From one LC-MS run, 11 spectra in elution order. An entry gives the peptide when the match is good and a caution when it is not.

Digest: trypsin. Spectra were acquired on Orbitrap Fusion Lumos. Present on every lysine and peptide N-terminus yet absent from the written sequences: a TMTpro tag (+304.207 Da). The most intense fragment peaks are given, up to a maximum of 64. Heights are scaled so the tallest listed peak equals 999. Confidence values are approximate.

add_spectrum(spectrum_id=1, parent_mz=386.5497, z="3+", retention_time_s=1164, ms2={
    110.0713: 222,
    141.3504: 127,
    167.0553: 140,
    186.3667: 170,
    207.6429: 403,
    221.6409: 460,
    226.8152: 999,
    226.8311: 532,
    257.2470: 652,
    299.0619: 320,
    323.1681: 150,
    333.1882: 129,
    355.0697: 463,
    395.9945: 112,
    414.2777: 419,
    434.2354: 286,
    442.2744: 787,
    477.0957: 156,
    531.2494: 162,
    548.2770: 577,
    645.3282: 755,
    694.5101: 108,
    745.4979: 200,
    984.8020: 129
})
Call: HAPNTGTR (90%)
Residues whose order the peaks leave open: G6-R8
Fragment assignments:
110.0713,immonium H
221.6409,b1++
323.1681,y6++
333.1882,y3
414.2777,a1
434.2354,y4
442.2744,b1
531.2494,y5-NH3
548.2770,y5
645.3282,y6

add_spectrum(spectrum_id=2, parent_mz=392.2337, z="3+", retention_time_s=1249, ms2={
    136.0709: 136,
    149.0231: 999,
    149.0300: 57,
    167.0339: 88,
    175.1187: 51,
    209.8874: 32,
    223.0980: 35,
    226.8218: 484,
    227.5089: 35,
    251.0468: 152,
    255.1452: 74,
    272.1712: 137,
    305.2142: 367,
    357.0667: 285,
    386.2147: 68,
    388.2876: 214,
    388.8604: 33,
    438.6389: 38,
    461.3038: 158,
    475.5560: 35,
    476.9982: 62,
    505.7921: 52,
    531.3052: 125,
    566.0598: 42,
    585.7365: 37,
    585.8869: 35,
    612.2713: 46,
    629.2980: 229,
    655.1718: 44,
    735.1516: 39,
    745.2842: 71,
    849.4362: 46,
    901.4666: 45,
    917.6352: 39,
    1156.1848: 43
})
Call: VGAVTGNPR (60%); alternatively none of these (40%)
Fragment assignments:
175.1187,y1
255.1452,y2-NH3
272.1712,y2
305.2142,intact tag
386.2147,y3
461.3038,b2

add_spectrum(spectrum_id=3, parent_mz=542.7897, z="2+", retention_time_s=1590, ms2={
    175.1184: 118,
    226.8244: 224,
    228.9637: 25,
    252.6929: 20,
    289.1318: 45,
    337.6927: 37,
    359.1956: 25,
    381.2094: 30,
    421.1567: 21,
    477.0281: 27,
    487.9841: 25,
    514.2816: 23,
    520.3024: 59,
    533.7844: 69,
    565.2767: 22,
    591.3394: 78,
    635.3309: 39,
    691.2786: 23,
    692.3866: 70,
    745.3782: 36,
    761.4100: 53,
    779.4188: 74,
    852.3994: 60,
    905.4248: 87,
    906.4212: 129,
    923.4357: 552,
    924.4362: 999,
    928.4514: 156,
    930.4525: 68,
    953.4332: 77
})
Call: SQATSMR (85%); alternatively none of these (15%)
Residues whose order the peaks leave open: S1-Q2
Fragment assignments:
175.1184,y1
289.1318,y2-NH3
520.3024,b2
533.7844,parent-H2O++
565.2767,y5
591.3394,b3
692.3866,b4
761.4100,b5-H2O
779.4188,b5

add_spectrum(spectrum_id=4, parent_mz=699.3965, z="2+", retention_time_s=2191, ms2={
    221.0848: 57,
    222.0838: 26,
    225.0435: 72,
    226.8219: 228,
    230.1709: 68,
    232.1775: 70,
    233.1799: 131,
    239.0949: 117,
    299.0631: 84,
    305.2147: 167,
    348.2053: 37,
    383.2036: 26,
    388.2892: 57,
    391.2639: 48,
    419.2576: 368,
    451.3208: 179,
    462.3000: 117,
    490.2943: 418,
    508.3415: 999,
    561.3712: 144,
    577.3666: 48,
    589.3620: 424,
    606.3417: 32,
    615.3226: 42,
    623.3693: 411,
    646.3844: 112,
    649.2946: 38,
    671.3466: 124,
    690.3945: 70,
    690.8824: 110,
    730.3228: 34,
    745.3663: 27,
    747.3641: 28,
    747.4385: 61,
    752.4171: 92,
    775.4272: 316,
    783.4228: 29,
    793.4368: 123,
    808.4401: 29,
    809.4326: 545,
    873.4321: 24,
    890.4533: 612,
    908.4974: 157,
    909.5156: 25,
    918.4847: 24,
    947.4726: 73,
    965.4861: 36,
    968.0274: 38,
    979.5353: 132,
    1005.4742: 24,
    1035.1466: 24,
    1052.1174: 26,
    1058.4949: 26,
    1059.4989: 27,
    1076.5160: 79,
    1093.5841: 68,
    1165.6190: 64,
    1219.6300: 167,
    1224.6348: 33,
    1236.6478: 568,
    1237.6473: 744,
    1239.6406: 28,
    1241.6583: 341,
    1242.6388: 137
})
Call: ANVADDGK (30%); alternatively none of these (70%)
Fragment assignments:
305.2147,intact tag
451.3208,y1
462.3000,a2
490.2943,b2
508.3415,y2
561.3712,a3
589.3620,b3
606.3417,y3-NH3
623.3693,y3
690.3945,parent-H2O++
690.8824,parent-NH3++
775.4272,b5
809.4326,y5
873.4321,b6-NH3
890.4533,b6
908.4974,y6
947.4726,b7

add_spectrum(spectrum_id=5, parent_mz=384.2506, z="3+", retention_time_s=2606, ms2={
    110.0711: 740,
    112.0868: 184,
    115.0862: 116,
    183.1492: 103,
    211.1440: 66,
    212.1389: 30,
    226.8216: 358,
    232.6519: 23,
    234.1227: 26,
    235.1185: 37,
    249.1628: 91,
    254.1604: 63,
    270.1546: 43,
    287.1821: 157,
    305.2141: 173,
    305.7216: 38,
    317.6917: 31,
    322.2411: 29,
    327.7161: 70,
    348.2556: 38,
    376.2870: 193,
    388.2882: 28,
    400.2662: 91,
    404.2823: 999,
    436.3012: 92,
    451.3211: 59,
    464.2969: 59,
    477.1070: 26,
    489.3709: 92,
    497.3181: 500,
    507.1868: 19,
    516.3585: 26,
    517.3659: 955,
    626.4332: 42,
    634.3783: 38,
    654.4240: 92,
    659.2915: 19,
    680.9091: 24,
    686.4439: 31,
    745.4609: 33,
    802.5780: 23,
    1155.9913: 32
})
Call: no reliable match

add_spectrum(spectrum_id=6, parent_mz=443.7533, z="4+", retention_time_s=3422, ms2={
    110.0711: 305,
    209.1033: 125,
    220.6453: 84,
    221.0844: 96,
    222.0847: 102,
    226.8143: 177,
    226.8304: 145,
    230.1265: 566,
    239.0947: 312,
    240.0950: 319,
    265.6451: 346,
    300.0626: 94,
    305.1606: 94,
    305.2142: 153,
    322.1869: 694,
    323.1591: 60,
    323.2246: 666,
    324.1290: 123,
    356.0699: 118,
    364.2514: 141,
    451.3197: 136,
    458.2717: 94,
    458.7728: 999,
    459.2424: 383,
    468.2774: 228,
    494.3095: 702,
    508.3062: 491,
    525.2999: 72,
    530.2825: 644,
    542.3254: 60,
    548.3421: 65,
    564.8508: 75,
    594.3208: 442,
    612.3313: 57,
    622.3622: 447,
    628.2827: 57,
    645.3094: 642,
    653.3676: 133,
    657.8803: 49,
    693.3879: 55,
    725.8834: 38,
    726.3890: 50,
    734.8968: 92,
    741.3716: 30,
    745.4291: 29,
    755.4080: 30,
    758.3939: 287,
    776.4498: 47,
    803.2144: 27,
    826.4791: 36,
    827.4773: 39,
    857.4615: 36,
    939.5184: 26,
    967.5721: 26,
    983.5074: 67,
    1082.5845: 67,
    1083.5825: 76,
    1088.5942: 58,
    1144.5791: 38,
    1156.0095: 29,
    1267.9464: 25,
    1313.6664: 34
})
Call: not identified

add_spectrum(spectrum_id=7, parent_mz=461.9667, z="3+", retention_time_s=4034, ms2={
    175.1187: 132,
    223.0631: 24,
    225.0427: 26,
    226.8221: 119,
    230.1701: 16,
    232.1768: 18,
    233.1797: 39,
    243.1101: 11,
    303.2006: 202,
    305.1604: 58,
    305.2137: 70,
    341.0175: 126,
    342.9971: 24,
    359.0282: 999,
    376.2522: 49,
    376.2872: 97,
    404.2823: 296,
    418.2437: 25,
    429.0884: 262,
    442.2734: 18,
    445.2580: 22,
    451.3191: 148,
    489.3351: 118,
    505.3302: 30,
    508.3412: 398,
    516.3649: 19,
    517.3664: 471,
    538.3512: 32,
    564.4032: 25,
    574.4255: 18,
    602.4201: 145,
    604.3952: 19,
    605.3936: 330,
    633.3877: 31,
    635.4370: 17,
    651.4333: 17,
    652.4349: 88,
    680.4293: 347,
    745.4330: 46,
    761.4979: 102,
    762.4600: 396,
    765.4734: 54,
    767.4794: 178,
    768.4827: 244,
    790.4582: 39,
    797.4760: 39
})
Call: VIYVPGK (75%); alternatively none of these (25%)
Fragment assignments:
303.2006,y3++
305.2137,intact tag
376.2872,a1
404.2823,b1
451.3191,y1
508.3412,y2
517.3664,b2
605.3936,y3
652.4349,a3
680.4293,b3

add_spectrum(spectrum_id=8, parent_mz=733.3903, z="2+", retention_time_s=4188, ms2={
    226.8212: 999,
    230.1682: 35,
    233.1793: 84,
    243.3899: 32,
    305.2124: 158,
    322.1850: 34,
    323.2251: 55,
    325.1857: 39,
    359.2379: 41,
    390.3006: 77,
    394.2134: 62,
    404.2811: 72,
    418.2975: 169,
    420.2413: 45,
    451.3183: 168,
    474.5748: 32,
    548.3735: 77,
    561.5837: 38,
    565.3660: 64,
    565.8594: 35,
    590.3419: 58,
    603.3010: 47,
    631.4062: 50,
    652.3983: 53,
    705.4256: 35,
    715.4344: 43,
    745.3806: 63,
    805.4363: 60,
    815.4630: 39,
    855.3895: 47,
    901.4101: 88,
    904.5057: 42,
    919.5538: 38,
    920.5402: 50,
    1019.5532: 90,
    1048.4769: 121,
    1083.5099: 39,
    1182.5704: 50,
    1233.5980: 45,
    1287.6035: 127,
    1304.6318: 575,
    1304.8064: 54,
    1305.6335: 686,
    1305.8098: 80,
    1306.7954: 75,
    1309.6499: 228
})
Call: IFSYNQSFR (80%); alternatively none of these (20%)
Fragment assignments:
305.2124,intact tag
322.1850,y2
390.3006,a1
418.2975,b1
565.3660,b2
652.3983,b3
815.4630,b4
901.4101,y7
1048.4769,y8
Probably co-isolated: DLGNTVIVVEHDEDAIR [z=3] - y3 359.2379, b3 590.3419, b5 805.4363, y7 855.3895, b6 904.5057, y9 1083.5099, y10 1182.5704

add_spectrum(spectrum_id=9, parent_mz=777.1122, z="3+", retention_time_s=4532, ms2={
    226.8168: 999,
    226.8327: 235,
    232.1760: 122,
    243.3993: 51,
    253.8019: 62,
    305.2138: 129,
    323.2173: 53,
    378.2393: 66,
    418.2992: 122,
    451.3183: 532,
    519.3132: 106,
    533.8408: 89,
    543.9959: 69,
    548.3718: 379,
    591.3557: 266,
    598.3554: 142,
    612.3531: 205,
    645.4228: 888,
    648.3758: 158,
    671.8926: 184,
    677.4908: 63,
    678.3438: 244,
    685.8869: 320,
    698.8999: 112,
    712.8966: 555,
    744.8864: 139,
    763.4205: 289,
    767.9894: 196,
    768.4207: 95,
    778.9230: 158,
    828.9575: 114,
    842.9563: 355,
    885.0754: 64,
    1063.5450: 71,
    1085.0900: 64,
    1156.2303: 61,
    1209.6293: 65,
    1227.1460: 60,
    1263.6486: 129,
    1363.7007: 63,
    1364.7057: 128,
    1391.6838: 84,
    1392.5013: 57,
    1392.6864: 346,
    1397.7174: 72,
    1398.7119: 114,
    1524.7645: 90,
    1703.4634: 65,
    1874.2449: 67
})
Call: DGKQWFWQPPK (95%)
Residues whose order the peaks leave open: D1-Q4
Fragment assignments:
305.2138,intact tag
323.2173,y3++
451.3183,y1
519.3132,b4++
548.3718,y2
612.3531,b5++
645.4228,y3
685.8869,b6++
778.9230,b7++
842.9563,b8++

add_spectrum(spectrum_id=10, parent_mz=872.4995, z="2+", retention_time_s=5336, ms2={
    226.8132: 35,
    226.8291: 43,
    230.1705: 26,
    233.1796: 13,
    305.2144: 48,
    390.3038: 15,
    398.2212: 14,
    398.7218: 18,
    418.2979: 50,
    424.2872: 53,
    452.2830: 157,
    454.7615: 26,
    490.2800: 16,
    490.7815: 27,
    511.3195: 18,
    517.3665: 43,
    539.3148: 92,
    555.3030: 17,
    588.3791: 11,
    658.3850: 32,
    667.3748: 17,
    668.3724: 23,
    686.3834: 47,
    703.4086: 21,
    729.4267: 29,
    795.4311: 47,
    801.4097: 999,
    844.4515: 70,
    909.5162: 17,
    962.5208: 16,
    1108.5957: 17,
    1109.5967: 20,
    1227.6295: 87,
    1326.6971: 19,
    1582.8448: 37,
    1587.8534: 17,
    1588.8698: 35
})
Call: LVDFDYVHK (30%); alternatively none of these (70%)
Fragment assignments:
305.2144,intact tag
390.3038,a1
418.2979,b1
517.3665,b2
588.3791,y2
1227.6295,y7
1326.6971,y8
Probably co-isolated: FSQQIAELMVQAADSTKH [z=3] - b2 539.3148, b3 667.3748, b4 795.4311, y6 962.5208, b7 1108.5957

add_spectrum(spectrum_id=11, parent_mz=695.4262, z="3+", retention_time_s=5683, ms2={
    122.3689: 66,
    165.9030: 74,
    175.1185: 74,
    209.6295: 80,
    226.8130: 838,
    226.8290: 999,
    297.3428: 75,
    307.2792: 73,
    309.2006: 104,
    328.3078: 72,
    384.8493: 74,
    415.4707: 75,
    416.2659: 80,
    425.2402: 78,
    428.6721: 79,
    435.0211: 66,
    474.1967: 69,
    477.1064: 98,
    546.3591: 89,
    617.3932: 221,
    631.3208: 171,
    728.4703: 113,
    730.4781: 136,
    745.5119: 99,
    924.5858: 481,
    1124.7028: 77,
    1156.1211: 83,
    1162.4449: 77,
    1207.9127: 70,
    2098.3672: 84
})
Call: IQALTESLPVEVLLVR (90%)
Residues whose order the peaks leave open: I1-Q2, T5-E6, S7-L8, P9-V10, E11-V15
Fragment assignments:
175.1185,y1
425.2402,internal PVEV
546.3591,b2
617.3932,b3
728.4703,y6
730.4781,b4
924.5858,y8
1124.7028,y10